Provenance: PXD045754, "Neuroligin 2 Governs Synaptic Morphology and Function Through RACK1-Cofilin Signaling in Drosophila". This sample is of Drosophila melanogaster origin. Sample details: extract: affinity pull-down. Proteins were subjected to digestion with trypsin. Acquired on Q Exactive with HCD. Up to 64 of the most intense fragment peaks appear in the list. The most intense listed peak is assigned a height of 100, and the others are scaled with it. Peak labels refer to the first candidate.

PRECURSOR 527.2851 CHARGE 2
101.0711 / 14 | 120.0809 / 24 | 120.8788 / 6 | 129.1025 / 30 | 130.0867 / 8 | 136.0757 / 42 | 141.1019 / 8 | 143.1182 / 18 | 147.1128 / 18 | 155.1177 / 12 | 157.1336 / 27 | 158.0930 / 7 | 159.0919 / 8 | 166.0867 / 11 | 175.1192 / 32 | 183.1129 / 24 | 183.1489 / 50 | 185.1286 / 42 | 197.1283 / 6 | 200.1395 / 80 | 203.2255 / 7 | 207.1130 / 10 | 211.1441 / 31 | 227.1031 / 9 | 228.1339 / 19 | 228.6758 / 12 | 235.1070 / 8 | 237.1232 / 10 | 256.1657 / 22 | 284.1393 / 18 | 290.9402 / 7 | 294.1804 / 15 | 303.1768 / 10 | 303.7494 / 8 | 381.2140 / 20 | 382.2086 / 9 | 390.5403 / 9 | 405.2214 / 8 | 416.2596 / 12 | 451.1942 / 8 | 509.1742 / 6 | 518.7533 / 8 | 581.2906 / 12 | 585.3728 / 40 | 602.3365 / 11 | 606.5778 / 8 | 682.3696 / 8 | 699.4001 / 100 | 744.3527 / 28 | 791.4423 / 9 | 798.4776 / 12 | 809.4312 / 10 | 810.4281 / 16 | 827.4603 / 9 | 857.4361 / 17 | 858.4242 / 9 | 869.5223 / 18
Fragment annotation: imm(F) at 120.0809, y1-H2O at 129.1025, y1-NH3 at 130.0867, imm(Y) at 136.0757, y1 at 147.1128, b2 at 197.1283, y2 at 294.1804, y3 at 381.2140, y5 at 581.2906, y6 at 744.3527, y7 at 857.4361
Candidate: VPLYAESFK - confident, 99%
PTMs: none | Elemental formula: C51H76N10O14 | Error: +1.3 ppm | Intensity explained: 21% | Protein: Beta-ureidopropionase (pyd3, Q6NP10) | Species: Drosophila melanogaster | Neutral mass: 1052.556 Da | Order not fixed by the main ion series: V1-P2, A5-E6